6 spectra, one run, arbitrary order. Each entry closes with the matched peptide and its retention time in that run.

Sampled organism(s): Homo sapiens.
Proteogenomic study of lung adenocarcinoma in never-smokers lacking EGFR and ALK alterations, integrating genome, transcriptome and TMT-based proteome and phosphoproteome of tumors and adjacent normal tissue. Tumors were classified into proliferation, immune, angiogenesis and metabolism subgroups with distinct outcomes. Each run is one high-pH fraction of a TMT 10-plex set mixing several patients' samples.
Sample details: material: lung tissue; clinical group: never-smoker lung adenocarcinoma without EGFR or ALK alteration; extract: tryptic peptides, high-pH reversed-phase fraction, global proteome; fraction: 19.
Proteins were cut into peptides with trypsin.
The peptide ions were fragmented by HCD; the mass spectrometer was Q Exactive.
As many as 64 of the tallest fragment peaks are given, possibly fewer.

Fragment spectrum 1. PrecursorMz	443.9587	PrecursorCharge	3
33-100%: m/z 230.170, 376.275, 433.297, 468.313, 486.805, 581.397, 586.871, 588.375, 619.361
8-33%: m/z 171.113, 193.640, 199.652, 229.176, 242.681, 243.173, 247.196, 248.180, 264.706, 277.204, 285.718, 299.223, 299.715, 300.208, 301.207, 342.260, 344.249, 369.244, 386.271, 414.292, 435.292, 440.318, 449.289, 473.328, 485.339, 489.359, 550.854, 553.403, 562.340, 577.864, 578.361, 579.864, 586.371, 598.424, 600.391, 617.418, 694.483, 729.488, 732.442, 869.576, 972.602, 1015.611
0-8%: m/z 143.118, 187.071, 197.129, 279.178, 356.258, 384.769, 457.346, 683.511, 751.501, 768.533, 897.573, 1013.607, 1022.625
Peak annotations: 376.275 = y1+ | 433.297 = y2+ | 562.340 = y3+ | 619.361 = y4+ | 732.442 = y5+ | 386.271 = b1+ | 193.640 = b1++ | 485.339 = b2+ | 243.173 = b2++ | 598.424 = b3+ | 299.715 = b3++ | 356.258 = b4++ | 768.533 = b5+ | 384.769 = b5++ | 897.573 = b6+ | 449.289 = b6++ | 468.313 = b2-NH3+ | 581.397 = b3-NH3+ | 694.483 = b4-NH3+ | 751.501 = b5-NH3+ | 457.346 = a2+ | 869.576 = a6+ | 143.118 = int LG-CO | 171.113 = int LG | 187.071 = int GE | 230.170 = cleaved tag
Matches: {"[TMT6plex]-RVILGEGK[TMT6plex]": "very strong"}
Elution time: 102.7 minutes

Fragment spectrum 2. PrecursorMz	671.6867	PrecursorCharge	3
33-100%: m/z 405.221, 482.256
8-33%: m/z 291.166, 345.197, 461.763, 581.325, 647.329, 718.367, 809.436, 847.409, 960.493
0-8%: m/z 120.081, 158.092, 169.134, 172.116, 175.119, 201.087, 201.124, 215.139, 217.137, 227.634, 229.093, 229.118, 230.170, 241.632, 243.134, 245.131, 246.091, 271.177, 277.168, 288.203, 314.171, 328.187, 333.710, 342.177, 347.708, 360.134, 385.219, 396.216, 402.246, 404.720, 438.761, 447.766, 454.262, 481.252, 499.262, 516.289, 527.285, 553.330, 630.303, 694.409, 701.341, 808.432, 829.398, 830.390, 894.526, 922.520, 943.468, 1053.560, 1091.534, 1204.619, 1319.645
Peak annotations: 175.119 = y1+ | 288.203 = y2+ | 402.246 = y3+ | 516.289 = y4+ | 647.329 = y5+ | 718.367 = y6+ | 847.409 = y7+ | 960.493 = y8+ | 1091.534 = y9+ | 1204.619 = y10+ | 1319.645 = y11+ | 345.197 = b1+ | 482.256 = b2+ | 241.632 = b2++ | 581.325 = b3+ | 291.166 = b3++ | 694.409 = b4+ | 347.708 = b4++ | 809.436 = b5+ | 405.221 = b5++ | 922.520 = b6+ | 461.763 = b6++ | 1053.560 = b7+ | 527.285 = b7++ | 158.092 = y1-NH3+ | 271.177 = y2-NH3+ | 385.219 = y3-NH3+ | 499.262 = y4-NH3+ | 630.303 = y5-NH3+ | 701.341 = y6-NH3+ | 829.398 = y7-H2O+ | 830.390 = y7-NH3+ | 943.468 = y8-NH3+ | 396.216 = b5-H2O++ | 454.262 = a2+ | 553.330 = a3+ | 894.526 = a6+ | 201.087 = int EA | 201.124 = int LD-CO | 215.139 = int LE-CO | 217.137 = int LM-CO | 229.093 = int NN | 229.118 = int LD | 243.134 = int LE | 245.131 = int LM | 246.091 = int MN | 314.171 = int LEA | 328.187 = int VLD | 342.177 = int NNL | 360.134 = int MNN | 230.170 = cleaved tag
Matches: {"[TMT6plex]-DHVLDLMLEAMNNLR": "very strong"}
Elution time: 179.1 minutes

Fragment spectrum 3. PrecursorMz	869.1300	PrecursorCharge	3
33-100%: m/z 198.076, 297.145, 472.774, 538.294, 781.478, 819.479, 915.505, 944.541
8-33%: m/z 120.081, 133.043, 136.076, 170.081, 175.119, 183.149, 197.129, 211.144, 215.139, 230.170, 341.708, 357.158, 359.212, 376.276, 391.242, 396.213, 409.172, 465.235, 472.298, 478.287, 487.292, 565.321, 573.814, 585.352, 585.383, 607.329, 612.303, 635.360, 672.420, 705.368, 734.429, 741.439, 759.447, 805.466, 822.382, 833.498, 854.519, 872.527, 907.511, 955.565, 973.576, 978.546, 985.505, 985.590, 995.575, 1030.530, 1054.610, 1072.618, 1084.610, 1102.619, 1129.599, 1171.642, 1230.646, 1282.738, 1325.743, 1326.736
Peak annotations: 175.119 = y1+ | 705.368 = y6+ | 915.505 = y8+ | 1030.530 = y9+ | 1129.599 = y10+ | 1230.646 = y11+ | 359.212 = b1+ | 472.298 = b2+ | 585.383 = b3+ | 672.420 = b4+ | 759.447 = b5+ | 872.527 = b6+ | 973.576 = b7+ | 1102.619 = b8+ | 741.439 = b5-H2O+ | 854.519 = b6-H2O+ | 955.565 = b7-H2O+ | 1084.610 = b8-H2O+ | 133.043 = immonium C(cam) | 230.170 = cleaved tag
Matches: {"[TMT6plex]-ELLSSLTEC[Carbamidomethyl]LTVDPLSASVWR": "very strong"}
Elution time: 180.3 minutes

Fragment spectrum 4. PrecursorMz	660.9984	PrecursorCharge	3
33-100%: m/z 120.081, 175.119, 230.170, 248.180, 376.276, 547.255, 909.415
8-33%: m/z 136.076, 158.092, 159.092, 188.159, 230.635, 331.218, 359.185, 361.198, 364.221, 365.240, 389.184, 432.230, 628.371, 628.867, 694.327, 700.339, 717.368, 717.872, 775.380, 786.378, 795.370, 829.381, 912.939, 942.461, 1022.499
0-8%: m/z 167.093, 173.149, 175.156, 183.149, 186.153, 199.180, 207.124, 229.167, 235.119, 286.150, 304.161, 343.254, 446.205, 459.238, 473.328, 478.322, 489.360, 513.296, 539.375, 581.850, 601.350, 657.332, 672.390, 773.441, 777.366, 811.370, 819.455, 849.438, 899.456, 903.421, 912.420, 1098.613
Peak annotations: 175.119 = y1+ | 304.161 = y2+ | 230.635 = y3++ | 717.368 = y5+ | 359.185 = y5++ | 717.872 = y11++ | 775.380 = y12++ | 432.230 = b2+ | 547.255 = b3+ | 694.327 = b4+ | 795.370 = b5+ | 909.415 = b6+ | 1022.499 = b7+ | 158.092 = y1-NH3+ | 286.150 = y2-H2O+ | 700.339 = y5-NH3+ | 829.381 = y6-NH3+ | 942.461 = y7-NH3+ | 777.366 = b5-H2O+ | 120.081 = immonium F | 230.170 = cleaved tag
Matches: {"[TMT6plex]-SDDFTNLLEQERER": "very strong"}
Elution time: 143.0 minutes

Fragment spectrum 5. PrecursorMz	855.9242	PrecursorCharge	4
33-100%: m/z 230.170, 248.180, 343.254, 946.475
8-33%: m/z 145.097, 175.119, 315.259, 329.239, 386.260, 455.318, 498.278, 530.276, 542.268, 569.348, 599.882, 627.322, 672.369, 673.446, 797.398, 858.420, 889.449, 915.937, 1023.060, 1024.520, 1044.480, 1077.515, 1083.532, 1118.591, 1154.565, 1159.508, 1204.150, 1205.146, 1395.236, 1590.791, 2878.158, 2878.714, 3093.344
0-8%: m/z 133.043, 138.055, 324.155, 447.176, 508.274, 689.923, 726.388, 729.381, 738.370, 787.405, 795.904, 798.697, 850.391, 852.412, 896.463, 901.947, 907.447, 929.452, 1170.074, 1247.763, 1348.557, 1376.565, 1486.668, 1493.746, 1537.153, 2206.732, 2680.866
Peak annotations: 175.119 = y1+ | 498.278 = y4+ | 627.322 = y5+ | 726.388 = y6+ | 889.449 = y7+ | 946.475 = y8+ | 1083.532 = y9+ | 542.268 = y9++ | 1154.565 = y10+ | 1493.746 = y13+ | 1590.791 = y14+ | 795.904 = y14++ | 1023.060 = y16++ | 343.254 = b1+ | 569.348 = b3+ | 729.381 = b4+ | 858.420 = b5+ | 929.452 = b6+ | 1044.480 = b7+ | 1159.508 = b8+ | 1376.565 = b10+ | 915.937 = b12++ | 1077.515 = b15++ | 738.370 = y13-H2O++ | 315.259 = a1+ | 324.155 = int PPE | 455.318 = int PK[TMT6plex] | 508.274 = int PPEIA | 672.369 = int GC[Carbamidomethyl]PK[TMT6plex] | 133.043 = immonium C(cam) | 230.170 = cleaved tag
Matches: {"[TMT6plex]-LPEC[Carbamidomethyl]EADDGC[Carbamidomethyl]PK[TMT6plex]PPEIAHGYVEHSVR": "very strong"}
Elution time: 121.2 minutes

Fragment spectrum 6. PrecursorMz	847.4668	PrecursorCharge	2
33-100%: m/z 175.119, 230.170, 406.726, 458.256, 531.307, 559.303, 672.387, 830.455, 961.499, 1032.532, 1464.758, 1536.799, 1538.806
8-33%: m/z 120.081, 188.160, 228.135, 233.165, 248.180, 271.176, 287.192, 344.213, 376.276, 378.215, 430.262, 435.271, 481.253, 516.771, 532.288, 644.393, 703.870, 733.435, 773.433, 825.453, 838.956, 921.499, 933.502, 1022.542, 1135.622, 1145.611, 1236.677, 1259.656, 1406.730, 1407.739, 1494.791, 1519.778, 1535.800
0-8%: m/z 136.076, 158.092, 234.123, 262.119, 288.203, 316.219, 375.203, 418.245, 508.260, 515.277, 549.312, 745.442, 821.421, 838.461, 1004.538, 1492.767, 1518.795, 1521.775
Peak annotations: 175.119 = y1+ | 288.203 = y2+ | 435.271 = y3+ | 549.312 = y4+ | 733.435 = y6+ | 921.499 = y8+ | 1022.542 = y9+ | 1135.622 = y10+ | 1236.677 = y11+ | 1407.739 = y13+ | 287.192 = b1+ | 344.213 = b2+ | 458.256 = b3+ | 559.303 = b4+ | 672.387 = b5+ | 773.433 = b6+ | 830.455 = b7+ | 961.499 = b8+ | 1032.532 = b9+ | 1145.611 = b10+ | 1259.656 = b11+ | 1406.730 = b12+ | 158.092 = y1-NH3+ | 271.176 = y2-NH3+ | 418.245 = y3-NH3+ | 531.307 = y4-H2O+ | 532.288 = y4-NH3+ | 1004.538 = y9-H2O+ | 316.219 = a2+ | 430.262 = a3+ | 644.393 = a5+ | 745.442 = a6+ | 933.502 = a8+ | 838.461 = parent-H2O++ | 838.956 = parent-NH3++ | 228.135 = int LN | 234.123 = int NF-CO | 262.119 = int NF | 375.203 = int LNF | 120.081 = immonium F | 230.170 = cleaved tag
Matches: {"[TMT6plex]-GGNTLTGMALNFIR": "very strong"}
Elution time: 168.2 minutes